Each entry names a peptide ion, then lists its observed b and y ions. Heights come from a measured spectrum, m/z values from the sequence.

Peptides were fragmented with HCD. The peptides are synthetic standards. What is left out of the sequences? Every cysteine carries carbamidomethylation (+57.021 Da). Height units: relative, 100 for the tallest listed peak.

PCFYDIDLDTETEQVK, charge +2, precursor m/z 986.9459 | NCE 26
147.113	9	y1
246.181	7	y2
258.091	87	b2
374.240	9	y3
405.159	61	b3
503.282	8	y4
568.222	35	b4
604.330	13	y5
683.249	76	b5
733.373	10	y6
796.333	33	b6
834.420	27	y7
911.360	31	b7
938.419	7	y15 2+
949.447	46	y8
1024.444	11	b8
1062.531	44	y9
1139.471	17	b9
1177.558	100	y10
1290.642	51	y11
1369.562	4	b11
1405.669	46	y12
1568.733	31	y13
1715.801	21	y14

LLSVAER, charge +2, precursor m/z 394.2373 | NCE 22
175.119	2	y1
227.175	24	b2
237.637	1	y4 2+
281.153	1	y5 2+
304.162	1	y2
314.207	3	b3
337.695	2	y6 2+
375.199	9	y3
413.276	1	b4
474.267	7	y4
484.313	1	b5
561.299	100	y5
613.356	1	b6
674.383	10	y6

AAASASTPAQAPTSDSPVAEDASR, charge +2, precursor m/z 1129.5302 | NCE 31
143.081	5	b2
175.119	5	y1
214.119	6	b3
262.151	4	y2
301.151	13	b4
333.188	22	y3
372.188	14	b5
448.215	14	y4
459.220	4	b6
560.267	8	b7
577.258	9	y5
648.295	15	y6
657.320	2	b8
666.307	5	y13 2+
701.826	2	y14 2+
728.357	3	b9
747.363	1	y7
765.855	1	y15 2+
844.416	20	y8
849.900	24	y17 2+
856.416	5	b10
900.424	5	y18 2+
927.453	8	b11
931.448	36	y9
1046.475	6	y10
1133.507	6	y11
1234.555	4	y12
1331.607	100	y13
1402.645	40	y14
1530.703	7	y15
1601.740	5	y16
1681.803	4	b19
1698.793	58	y17
1799.841	4	y18
1886.873	3	y19

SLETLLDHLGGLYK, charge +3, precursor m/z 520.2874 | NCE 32
147.113	40	y1
201.123	100	b2
310.176	40	y2
330.166	8	b3
394.227	24	y7 2+
423.260	3	y3
431.214	3	b4
451.740	28	y8 2+
480.282	9	y4
508.282	54	y9 2+
511.779	1	b9 2+
537.303	47	y5
544.298	1	b5
564.824	48	y10 2+
615.348	64	y11 2+
650.387	32	y6
679.869	83	y12 2+
736.411	4	y13 2+
787.446	34	y7
902.473	51	y8
1015.557	34	y9
1128.641	10	y10
1136.595	1	b11
1229.689	1	y11

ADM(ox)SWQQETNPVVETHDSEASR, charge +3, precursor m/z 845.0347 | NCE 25
175.119	4	y1
334.107	16	b3
421.139	14	b4
451.702	2	y8 2+
516.223	9	y9 2+
549.263	3	y5
565.757	13	y10 2+
607.218	15	b5
663.818	38	y12 2+
720.839	22	y13 2+
735.277	16	b6
771.363	41	y14 2+
835.884	76	y15 2+
863.335	5	b7
899.914	85	y16 2+
902.396	9	y8
963.943	100	y17 2+
992.378	5	b8
1031.439	18	y9
1056.983	46	y18 2+
1100.499	54	y19 2+
1130.507	14	y10
1207.468	5	b10
1326.628	15	y12

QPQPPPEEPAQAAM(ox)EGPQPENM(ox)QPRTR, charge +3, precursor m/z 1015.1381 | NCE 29
175.119	7	y1
226.119	28	b2
354.177	71	b3
451.230	9	b4
459.732	14	y7 2+
529.320	6	y4
572.780	20	y9 2+
685.336	4	y11 2+
713.846	32	y12 2+
903.421	6	b8
922.923	8	y16 2+
1070.997	60	y19 2+
1071.510	71	b10
1135.518	16	y20 2+
1200.039	12	y21 2+
1248.566	63	y22 2+
1297.092	83	y23 2+
1345.619	100	y24 2+
1369.664	13	y11
1409.648	11	y25 2+
1426.686	5	y12

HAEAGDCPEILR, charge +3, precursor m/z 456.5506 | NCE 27
175.119	7	y1
209.103	12	b2
233.606	2	b5 2+
288.203	7	y2
291.119	11	b6 2+
314.195	51	y5 2+
338.146	6	b3
371.135	1	b7 2+
394.210	6	y6 2+
401.287	19	y3
409.183	13	b4
466.204	21	b5
515.753	1	y9 2+
530.330	21	y4
581.231	46	b6
627.382	100	y5
741.262	17	b7
787.413	3	y6
967.357	1	b9

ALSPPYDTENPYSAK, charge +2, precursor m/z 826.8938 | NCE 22
147.113	1	y1
185.128	2	b2
218.150	1	y2
272.160	3	b3
305.182	1	y3
369.213	1	b4
466.266	1	b5
468.245	1	y4
565.298	1	y5
629.329	1	b6
642.791	2	y11 2+
679.341	1	y6
691.317	100	y12 2+
734.833	31	y13 2+
744.356	1	b7
791.375	1	y14 2+
808.384	1	y7
845.404	1	b8
909.431	1	y8
974.447	1	b9
1024.458	1	y9
1088.490	1	b10
1185.542	1	b11
1187.521	1	y10
1284.574	4	y11
1348.606	1	b12
1381.627	3	y12
1435.638	1	b13
1468.659	1	y13
1506.675	1	b14

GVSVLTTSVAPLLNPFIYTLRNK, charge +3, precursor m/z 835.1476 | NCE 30
147.113	7	y1
157.097	26	b2
244.129	43	b3
261.156	6	y2
343.198	32	b4
417.257	6	y3
456.282	14	b5
557.329	10	b6
576.332	18	y9 2+
631.389	15	y5
633.354	12	y10 2+
689.896	8	y11 2+
745.409	5	b8
794.452	36	y6
794.964	100	y13 2+
830.483	60	y14 2+
880.017	15	y15 2+
907.536	15	y7
915.515	6	b10
923.533	18	y16 2+
974.057	21	y17 2+
1024.581	28	y18 2+
1054.604	7	y8
1081.123	9	y19 2+
1151.657	83	y9
1265.700	46	y10
1378.784	13	y11
1491.868	5	y12
1588.921	35	y13
1659.958	9	y14

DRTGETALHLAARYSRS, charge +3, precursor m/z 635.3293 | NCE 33
106.050	41	y1
272.135	23	b2
462.257	14	y8 2+
491.241	90	b9 2+
512.246	19	y4
530.786	21	y9 2+
547.783	33	b10 2+
559.247	13	b5
583.302	25	b11 2+
618.820	10	b12 2+
622.847	11	y11 2+
673.370	55	y12 2+
731.332	28	b7
737.892	13	y13 2+
766.402	56	y14 2+
816.926	100	y15 2+
844.416	61	b8
981.475	10	b9

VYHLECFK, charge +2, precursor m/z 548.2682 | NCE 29
147.113	8	y1
263.139	4	b2
294.181	5	y2
400.198	22	b3
417.202	100	y6 2+
454.212	9	y3
498.734	33	y7 2+
513.282	3	b4
583.254	15	y4
642.325	3	b5
696.339	34	y5
802.355	4	b6
833.397	33	y6
949.424	2	b7
996.461	5	y7

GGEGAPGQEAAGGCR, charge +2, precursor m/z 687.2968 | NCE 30
115.050	2	b2
175.119	1	y1
244.093	7	b3
301.114	6	b4
372.151	10	b5
392.171	1	y3
424.688	1	y8 2+
449.193	8	y4
469.204	1	b6
501.725	78	y10 2+
520.230	7	y5
537.243	5	y11 2+
565.754	1	y12 2+
591.267	9	y6
654.284	1	b8
720.309	10	y7
848.368	3	y8
905.389	10	y9
1002.442	100	y10
1073.479	2	y11
1130.501	3	y12

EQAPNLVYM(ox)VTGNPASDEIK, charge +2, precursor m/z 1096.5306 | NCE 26
147.113	4	y1
258.108	6	b2
260.197	5	y2
329.146	6	b3
389.239	4	y3
504.266	5	y4
591.298	10	y5
653.325	11	b6
662.336	1	y6
720.837	1	y13 2+
752.394	25	b7
759.388	34	y7
873.431	6	y8
915.457	8	b8
930.453	24	y9
932.461	100	y17 2+
967.980	33	y18 2+
1031.500	33	y10
1062.492	6	b9
1130.569	18	y11
1161.561	8	b10
1262.609	4	b11
1277.604	19	y12
1319.630	1	b12
1433.673	5	b13
1440.667	50	y13
1539.736	15	y14
1652.820	3	y15
1863.916	3	y17

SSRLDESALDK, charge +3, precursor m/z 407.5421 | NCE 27
147.113	49	y1
166.090	3	b3 2+
175.071	11	b2
188.116	3	y3 2+
222.632	1	b4 2+
223.634	9	y4 2+
262.140	92	y2
267.150	9	y5 2+
280.145	23	b5 2+
331.172	26	b3
344.667	10	b6 2+
375.224	93	y3
388.183	9	b7 2+
389.185	1	y7 2+
423.701	1	b8 2+
444.257	15	b4
446.261	86	y4
523.777	24	y9 2+
533.293	87	y5
559.283	100	b5
567.293	79	y10 2+
662.336	20	y6
688.326	60	b6
775.358	21	b7
777.362	8	y7
846.395	9	b8
890.447	2	y8